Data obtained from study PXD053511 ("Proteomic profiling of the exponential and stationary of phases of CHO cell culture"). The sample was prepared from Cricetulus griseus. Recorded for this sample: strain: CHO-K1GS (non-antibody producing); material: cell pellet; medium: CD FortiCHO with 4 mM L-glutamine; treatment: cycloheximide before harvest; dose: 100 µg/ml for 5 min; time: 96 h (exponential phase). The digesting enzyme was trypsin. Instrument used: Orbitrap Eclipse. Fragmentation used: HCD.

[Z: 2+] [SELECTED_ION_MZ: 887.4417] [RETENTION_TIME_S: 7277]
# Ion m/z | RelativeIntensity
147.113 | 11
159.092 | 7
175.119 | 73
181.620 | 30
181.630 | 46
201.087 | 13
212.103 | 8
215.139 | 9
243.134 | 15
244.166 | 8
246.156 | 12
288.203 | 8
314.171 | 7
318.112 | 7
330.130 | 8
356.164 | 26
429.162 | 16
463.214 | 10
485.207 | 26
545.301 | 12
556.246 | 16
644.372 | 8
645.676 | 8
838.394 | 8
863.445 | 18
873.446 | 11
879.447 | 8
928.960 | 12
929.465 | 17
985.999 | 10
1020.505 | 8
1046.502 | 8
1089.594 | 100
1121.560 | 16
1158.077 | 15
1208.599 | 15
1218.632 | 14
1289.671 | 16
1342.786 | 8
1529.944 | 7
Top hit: C(+39.99)VIEAEPLEIIYDAR (70%)
Measured neutral mass: 1772.869 Da
Ion assignments: {"y1": 175.119, "int. EA": 201.087, "int. IE-CO": 215.139, "int. IE": 243.134, "y2": 246.156, "int. IEA": 314.171, "int. EAE": 330.130, "b3": 356.164, "b4": 485.207, "y9++": 545.301, "b5": 556.246, "y9": 1089.594, "y10": 1218.632, "y11": 1289.671}